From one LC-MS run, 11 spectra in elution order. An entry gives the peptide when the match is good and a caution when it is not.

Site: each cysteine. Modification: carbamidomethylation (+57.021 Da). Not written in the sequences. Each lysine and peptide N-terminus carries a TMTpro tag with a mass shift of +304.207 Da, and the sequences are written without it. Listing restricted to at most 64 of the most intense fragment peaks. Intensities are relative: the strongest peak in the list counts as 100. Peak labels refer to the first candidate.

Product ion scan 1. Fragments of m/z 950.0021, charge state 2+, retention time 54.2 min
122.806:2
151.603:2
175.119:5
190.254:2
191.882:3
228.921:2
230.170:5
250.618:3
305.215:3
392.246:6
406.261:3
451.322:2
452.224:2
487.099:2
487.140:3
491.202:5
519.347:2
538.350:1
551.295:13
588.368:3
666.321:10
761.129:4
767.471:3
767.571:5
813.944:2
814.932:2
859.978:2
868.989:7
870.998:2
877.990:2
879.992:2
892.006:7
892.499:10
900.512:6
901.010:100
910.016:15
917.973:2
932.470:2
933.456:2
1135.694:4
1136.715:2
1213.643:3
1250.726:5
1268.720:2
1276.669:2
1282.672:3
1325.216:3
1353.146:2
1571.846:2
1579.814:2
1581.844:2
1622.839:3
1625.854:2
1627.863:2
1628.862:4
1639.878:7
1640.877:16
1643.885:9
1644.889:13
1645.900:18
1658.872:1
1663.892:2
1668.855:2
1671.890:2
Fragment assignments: 175.119 is y(1) +R, 452.224 is y(3) +NY, 551.295 is y(4) +V, 666.321 is y(5) +D, 1213.643 is y(7) +KD, 406.261 is b(1) +T, 519.347 is b(2) +L, 1282.672 is y(8)-98, 588.368 is b(3)-98, 1135.694 is b(5)-98, 1250.726 is b(6)-98, 813.944 is b(9)-98^2, 901.010 is precursor-98^2, 305.215 is tag ion
Candidates, best first:
1) TLS[+79.9663]KDDVNYR: almost certain
PTMs: phosphorylation on S3
Elemental formula: C67[13C]14H134N17[15N]4O28P

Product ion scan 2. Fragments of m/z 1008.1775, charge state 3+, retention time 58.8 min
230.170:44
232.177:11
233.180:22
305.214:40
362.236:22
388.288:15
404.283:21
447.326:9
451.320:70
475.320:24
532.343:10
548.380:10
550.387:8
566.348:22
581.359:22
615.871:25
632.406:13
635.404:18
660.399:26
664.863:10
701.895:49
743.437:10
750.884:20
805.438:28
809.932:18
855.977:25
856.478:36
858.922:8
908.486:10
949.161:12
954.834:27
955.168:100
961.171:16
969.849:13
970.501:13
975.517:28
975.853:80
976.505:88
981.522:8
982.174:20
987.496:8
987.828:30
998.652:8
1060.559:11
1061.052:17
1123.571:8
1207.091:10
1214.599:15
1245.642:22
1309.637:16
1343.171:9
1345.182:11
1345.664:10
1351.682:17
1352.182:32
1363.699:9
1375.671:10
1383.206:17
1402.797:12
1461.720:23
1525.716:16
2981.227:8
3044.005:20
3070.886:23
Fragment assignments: 451.320 is y(1) +K, 635.404 is y(3) +SP, 855.977 is y(14)^2, 404.283 is b(1) +V, 805.438 is b(6), 1060.559 is y(19)-98^2, 1214.599 is b(11)-98, 975.517 is precursor-98^3, 305.214 is tag ion, 856.478 is y(14)^2 isotope, 975.853 is precursor-98^3 isotope, 1061.052 is y(19)-98^2 isotope
Candidates, best first:
1) VGSGAEPGEGS[+79.9663]PGSRPGPIQADSPK: highly likely
PTMs: phosphorylation on S11
Elemental formula: C113[13C]14H207N32[15N]4O46P

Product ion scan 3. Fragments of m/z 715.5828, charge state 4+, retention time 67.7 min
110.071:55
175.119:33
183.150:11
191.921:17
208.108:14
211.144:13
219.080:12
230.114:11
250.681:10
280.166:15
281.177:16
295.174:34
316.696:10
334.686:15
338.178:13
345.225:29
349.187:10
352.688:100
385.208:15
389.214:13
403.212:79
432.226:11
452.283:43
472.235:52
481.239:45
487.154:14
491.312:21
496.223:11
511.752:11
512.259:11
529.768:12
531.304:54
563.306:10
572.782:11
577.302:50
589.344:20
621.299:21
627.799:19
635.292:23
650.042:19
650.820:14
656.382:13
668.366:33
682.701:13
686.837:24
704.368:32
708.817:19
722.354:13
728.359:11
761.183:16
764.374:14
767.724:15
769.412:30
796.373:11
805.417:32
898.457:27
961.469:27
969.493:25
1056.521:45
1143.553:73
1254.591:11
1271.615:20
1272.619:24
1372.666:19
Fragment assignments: 175.119 is y(1) +R, 345.225 is y(3) +AV, 531.304 is y(4) +W, 668.366 is y(5) +H, 334.686 is y(5)^2, 769.412 is y(6) +T, 385.208 is y(6)^2, 898.457 is y(7) +E, 969.493 is y(8) +A, 1056.521 is y(9) +S, 1143.553 is y(10) +S, 1271.615 is y(11) +Q, 1372.666 is y(12) +T, 686.837 is y(12)^2, 722.354 is y(13)^2 +A, 452.283 is b(1) +F, 589.344 is b(2) +H, 295.174 is b(2)^2, 704.368 is b(3) +D, 352.688 is b(3)^2, 805.417 is b(4) +T, 403.212 is b(4)^2, 635.292 is b(8)^2, 708.817 is b(9)^2 +M[+15.9949], 1254.591 is y(11)-17, 627.799 is y(11)-17^2, 961.469 is b(6)-98, 481.239 is b(6)-98^2, 529.768 is b(7)-98^2, 183.150 is int PL-28, 211.144 is int PL, 219.080 is int M[+15.9949]A, 230.114 is int TQ, 110.071 is imm H, 1272.619 is y(11) isotope
Candidates, best first:
1) FHDTSS[+79.9663]PLM[+15.9949]ATQSSAETHWAVR: more likely than not
2) FHDTS[+79.9663]SPLM[+15.9949]ATQSSAETHWAVR: less likely
These differ only in where the modification sits.

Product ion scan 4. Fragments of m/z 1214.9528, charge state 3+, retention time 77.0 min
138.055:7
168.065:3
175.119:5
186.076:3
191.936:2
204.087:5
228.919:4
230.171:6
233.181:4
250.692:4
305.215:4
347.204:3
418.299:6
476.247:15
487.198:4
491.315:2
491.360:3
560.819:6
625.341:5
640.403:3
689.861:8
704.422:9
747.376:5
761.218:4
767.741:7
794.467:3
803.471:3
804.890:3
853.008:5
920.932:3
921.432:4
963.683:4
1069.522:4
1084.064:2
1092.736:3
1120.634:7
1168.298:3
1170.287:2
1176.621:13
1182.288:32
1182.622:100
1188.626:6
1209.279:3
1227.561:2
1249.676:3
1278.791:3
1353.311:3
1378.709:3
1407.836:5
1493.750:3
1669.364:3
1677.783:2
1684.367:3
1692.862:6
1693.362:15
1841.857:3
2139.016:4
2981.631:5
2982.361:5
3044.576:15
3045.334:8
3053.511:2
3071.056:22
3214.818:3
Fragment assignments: 175.119 is y(1) +R, 347.204 is y(3) +TA, 476.247 is y(4) +E, 1120.634 is y(7) +PKD, 560.819 is y(7)^2, 1249.676 is y(8) +E, 625.341 is y(8)^2, 1378.709 is y(9) +E, 689.861 is y(9)^2, 1493.750 is y(10) +D, 747.376 is y(10)^2, 804.890 is y(11)^2 +D, 418.299 is b(1) +L, 963.683 is b(3) +LK, 1092.736 is b(4) +E, 1278.791 is b(6) +GE, 1407.836 is b(7) +E, 704.422 is b(7)^2, 803.471 is b(9)^2 +PT, 853.008 is b(10)^2 +V, 1677.783 is y(12)-98, 920.932 is y(13)-98^2, 1069.522 is y(16)-98^2, 794.467 is b(9)-18^2, 1182.288 is precursor-98^3, 1209.279 is precursor-17^3, 305.215 is tag ion, 921.432 is y(13)-98^2 isotope, 1182.622 is precursor-98^3 isotope
Candidates, best first:
1) LLKEGEEPTVYS[+79.9663]DDEEPKDETAR: almost certain
PTMs: phosphorylation on S12
Elemental formula: C136[13C]21H252N31[15N]6O58P

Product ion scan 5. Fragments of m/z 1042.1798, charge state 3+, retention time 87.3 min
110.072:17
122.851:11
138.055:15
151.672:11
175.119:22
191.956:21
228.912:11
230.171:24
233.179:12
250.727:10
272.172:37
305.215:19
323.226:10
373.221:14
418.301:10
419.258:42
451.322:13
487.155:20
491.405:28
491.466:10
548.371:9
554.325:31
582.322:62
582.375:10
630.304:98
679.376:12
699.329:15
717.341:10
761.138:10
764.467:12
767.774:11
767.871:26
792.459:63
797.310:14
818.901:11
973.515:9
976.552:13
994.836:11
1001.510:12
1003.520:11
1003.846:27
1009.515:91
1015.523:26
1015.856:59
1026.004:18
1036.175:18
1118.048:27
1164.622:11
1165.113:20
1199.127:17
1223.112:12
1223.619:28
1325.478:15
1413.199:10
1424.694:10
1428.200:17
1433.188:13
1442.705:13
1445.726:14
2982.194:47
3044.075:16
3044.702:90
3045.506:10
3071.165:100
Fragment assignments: 175.119 is y(1) +R, 272.172 is y(2) +P, 373.221 is y(3) +T, 630.304 is y(5) +PC, 797.310 is y(6) +S[+79.9663], 419.258 is b(1) +N, 582.322 is b(2) +Y, 679.376 is b(3) +P, 792.459 is b(4) +L, 976.552 is b(6) +PS, 1164.622 is b(20)^2, 699.329 is y(6)-98, 1026.004 is y(20)-98^2, 1118.048 is y(22)-98^2, 1223.112 is y(24)-98^2, 1199.127 is b(21)-98^2, 554.325 is a(2), 764.467 is a(4), 1009.515 is precursor-98^3, 1036.175 is precursor-18^3, 305.215 is tag ion, 1165.113 is b(20)^2 isotope, 1223.619 is y(24)-98^2 isotope
Candidates, best first:
1) NYPLPSPAATEGGSLTPVRDS[+79.9663]PCTPR: more likely than not

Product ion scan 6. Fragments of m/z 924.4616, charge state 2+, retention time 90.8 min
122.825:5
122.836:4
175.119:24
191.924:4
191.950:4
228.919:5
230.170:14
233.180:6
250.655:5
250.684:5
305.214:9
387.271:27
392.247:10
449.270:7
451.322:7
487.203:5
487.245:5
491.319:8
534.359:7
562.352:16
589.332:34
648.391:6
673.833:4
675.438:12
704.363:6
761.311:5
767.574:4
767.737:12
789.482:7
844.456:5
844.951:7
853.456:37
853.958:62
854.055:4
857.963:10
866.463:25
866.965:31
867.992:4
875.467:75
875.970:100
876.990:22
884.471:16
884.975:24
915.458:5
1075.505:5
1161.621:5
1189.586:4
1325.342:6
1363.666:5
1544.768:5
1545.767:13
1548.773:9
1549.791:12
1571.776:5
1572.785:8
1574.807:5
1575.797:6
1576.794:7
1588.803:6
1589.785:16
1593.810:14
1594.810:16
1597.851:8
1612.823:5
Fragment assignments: 175.119 is y(1) +R, 387.271 is y(3) +LV, 589.332 is y(5) +SD, 704.363 is y(6) +D, 392.247 is b(1) +S, 449.270 is b(2) +G, 562.352 is b(3) +L, 675.438 is b(4) +L, 789.482 is b(5) +N, 1075.505 is y(10)-98, 1161.621 is b(9)-98, 1363.666 is b(11)-98, 534.359 is a(3), 875.467 is precursor-98^2, 915.458 is precursor-18^2, 305.214 is tag ion, 875.970 is precursor-98^2 isotope
Candidates, best first:
1) SGLLNS[+79.9663]TSDSDLVR: about even
2) SGLLNSTS[+79.9663]DSDLVR: less likely
3) SGLLNST[+79.9663]SDSDLVR: less likely
These differ only in where the modification sits.

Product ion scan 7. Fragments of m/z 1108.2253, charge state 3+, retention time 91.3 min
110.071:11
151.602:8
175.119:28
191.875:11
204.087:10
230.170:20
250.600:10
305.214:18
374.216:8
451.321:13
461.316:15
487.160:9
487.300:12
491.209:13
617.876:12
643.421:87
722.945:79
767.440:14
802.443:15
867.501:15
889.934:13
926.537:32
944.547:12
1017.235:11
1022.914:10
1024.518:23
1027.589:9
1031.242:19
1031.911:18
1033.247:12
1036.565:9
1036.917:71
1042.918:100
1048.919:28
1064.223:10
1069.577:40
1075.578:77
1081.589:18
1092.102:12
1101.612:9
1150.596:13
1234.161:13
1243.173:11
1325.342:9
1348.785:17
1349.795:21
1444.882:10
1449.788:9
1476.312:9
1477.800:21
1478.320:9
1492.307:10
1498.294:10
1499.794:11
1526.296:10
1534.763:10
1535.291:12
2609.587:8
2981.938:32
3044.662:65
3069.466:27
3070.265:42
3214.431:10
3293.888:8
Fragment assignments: 175.119 is y(1) +R, 374.216 is y(3) +AQ, 487.300 is y(4) +L, 802.443 is y(7) +SEV, 617.876 is y(8)^2 +K, 1444.882 is y(10) +PL, 722.945 is y(10)^2, 461.316 is b(1) +R, 1024.518 is b(6), 643.421 is b(3)-98, 926.537 is b(6)-98, 1027.589 is b(7)-98, 1075.578 is precursor-98^3, 305.214 is tag ion
Candidates, best first:
1) RIS[+79.9663]PADTPVSESSS[+79.9663]PLKSEVLAQR: about even
2) RIS[+79.9663]PADTPVS[+79.9663]ESSSPLKSEVLAQR: less likely
3) RIS[+79.9663]PADTPVSES[+79.9663]SSPLKSEVLAQR: less likely
4) RIS[+79.9663]PADTPVSESS[+79.9663]SPLKSEVLAQR: less likely
These differ only in where the modification sits.

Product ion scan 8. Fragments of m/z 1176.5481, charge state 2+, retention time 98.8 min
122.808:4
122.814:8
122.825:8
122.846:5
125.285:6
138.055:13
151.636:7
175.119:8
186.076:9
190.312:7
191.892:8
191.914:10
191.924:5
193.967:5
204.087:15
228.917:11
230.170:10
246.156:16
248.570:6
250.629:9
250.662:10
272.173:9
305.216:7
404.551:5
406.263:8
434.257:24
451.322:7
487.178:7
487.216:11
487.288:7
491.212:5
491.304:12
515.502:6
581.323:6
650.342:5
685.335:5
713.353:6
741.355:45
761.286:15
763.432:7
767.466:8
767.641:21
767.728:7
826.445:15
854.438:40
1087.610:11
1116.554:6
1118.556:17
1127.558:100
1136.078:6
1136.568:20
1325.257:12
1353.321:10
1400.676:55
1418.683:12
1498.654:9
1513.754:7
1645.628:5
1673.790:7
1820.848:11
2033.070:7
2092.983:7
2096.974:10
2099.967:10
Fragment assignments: 175.119 is y(1) +R, 246.156 is y(2) +A, 1498.654 is y(13), 434.257 is b(1) +E, 581.323 is b(2) +F, 741.355 is b(3) +C, 854.438 is b(4) +I, 685.335 is y(6)-98, 1400.676 is y(13)-98, 1513.754 is y(14)-98, 1673.790 is y(15)-98, 1820.848 is y(16)-98, 406.263 is a(1), 713.353 is a(3), 826.445 is a(4), 1127.558 is precursor-98^2, 305.216 is tag ion
Candidates, best first:
1) EFCIPTSSTIEQQNS[+79.9663]AR: more likely than not
2) EFCIPTS[+79.9663]STIEQQNSAR: less likely
3) EFCIPTSS[+79.9663]TIEQQNSAR: less likely
These differ only in where the modification sits.

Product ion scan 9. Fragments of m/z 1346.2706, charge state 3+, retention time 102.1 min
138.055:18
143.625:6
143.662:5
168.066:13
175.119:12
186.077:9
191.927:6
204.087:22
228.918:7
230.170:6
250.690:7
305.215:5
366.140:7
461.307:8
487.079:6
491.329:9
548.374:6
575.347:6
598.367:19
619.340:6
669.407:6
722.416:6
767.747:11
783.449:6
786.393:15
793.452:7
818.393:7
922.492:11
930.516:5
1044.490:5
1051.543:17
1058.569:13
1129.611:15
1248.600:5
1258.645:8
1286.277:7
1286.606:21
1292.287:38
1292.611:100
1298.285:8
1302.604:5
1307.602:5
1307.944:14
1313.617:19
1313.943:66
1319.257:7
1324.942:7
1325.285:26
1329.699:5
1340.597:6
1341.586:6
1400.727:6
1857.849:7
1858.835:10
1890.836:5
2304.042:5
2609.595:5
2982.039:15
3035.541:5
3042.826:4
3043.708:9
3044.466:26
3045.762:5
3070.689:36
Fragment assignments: 175.119 is y(1) +R, 598.367 is y(5), 669.407 is y(6) +A, 783.449 is y(7) +N, 930.516 is y(8) +F, 1058.569 is y(10) +GA, 1129.611 is y(11) +A, 1258.645 is y(12) +E, 1329.699 is y(13) +A, 1400.727 is y(14) +A, 1044.490 is y(20)^2, 2304.042 is y(22) +SE, 461.307 is b(2) +GV, 575.347 is b(3) +N, 722.416 is b(4) +F, 793.452 is b(5) +A, 922.492 is b(6) +E, 1051.543 is b(7) +E, 818.393 is b(12)-98^2, 1313.617 is precursor-98^3, 1324.942 is precursor-64^3, 1340.597 is precursor-17^3, 305.215 is tag ion, 1313.943 is precursor-98^3 isotope, 1325.285 is precursor-64^3 isotope
Candidates, best first:
1) GVNFAEEPM[+15.9949]RS[+79.9663]DSENGEEEEAAEAGAFNAPVINR: highly likely
PTMs: oxidation on M9 and phosphorylation on S11
Elemental formula: C159[13C]7H256N45[15N]2O66PS

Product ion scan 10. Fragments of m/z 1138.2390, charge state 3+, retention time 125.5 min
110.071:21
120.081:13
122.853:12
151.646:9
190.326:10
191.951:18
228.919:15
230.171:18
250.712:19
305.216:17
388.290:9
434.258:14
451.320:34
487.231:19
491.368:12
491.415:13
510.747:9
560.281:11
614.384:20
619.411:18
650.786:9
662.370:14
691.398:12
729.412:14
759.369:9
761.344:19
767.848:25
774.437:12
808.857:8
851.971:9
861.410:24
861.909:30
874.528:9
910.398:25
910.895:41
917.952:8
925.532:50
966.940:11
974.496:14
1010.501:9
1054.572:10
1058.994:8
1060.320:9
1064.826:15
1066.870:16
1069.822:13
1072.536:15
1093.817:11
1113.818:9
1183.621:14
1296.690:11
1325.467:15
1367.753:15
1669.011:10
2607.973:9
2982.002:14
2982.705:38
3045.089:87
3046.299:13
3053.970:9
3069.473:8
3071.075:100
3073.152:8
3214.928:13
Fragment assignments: 451.320 is y(1) +K, 614.384 is y(2) +Y, 729.412 is y(3) +D, 925.532 is y(5) +PV, 1054.572 is y(6) +E, 1183.621 is y(7) +E, 1296.690 is y(8) +L, 1367.753 is y(9) +A, 434.258 is b(1) +E, 910.398 is b(13)^2, 966.940 is b(14)^2 +L, 1058.994 is b(16)^2 +LA, 510.747 is b(6)-98^2, 560.281 is b(7)-98^2, 650.786 is b(8)-18^2, 808.857 is b(11)-17^2, 861.410 is b(13)-98^2, 917.952 is b(14)-98^2, 974.496 is b(15)-98^2, 110.071 is imm H, 305.216 is tag ion, 861.909 is b(13)-98^2 isotope, 910.895 is b(13)^2 isotope
Candidates, best first:
1) EHS[+79.9663]NEHVTESVADLLALEEPVDYK: almost certain
PTMs: phosphorylation on S3
Elemental formula: C134[13C]14H233N32[15N]4O53P

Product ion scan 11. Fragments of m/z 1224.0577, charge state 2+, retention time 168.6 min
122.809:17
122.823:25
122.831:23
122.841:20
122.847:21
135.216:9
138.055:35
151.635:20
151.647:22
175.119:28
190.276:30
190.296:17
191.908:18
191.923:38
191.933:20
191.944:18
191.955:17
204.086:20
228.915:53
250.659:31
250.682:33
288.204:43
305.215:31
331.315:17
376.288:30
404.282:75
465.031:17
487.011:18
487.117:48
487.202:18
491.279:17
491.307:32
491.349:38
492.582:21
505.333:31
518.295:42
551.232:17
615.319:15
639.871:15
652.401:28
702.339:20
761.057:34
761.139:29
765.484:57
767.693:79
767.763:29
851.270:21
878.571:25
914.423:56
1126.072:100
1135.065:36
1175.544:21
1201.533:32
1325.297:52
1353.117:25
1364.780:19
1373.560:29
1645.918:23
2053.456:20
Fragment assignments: 175.119 is y(1) +R, 288.204 is y(2) +L, 518.295 is y(4) +TE, 404.282 is b(1) +V, 505.333 is b(2) +T, 652.401 is b(3) +F, 765.484 is b(4) +L, 878.571 is b(5) +I, 702.339 is y(6)-98, 914.423 is y(8)-98, 376.288 is a(1), 305.215 is tag ion
Candidates, best first:
1) VTFLIGDSMS[+79.9663]PDS[+79.9663]DTELR: about even
2) VTFLIGDS[+79.9663]MSPDS[+79.9663]DTELR: about even
These differ only in where the modification sits.

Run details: Sample origin: Mus musculus. Whole brains snap-frozen, trypsin-digested, fractionated by solid-phase extraction; phosphopeptides enriched by site-specific antibody immunoaffinity (protein A beads); LC-MS/MS on Orbitrap Fusion. The sample: material: whole brain; time: postnatal day 21; extract: phosphopeptide immunoaffinity enrichment. Proteins were cut into peptides with trypsin. MS2 spectra: HCD, acquired on Orbitrap Fusion.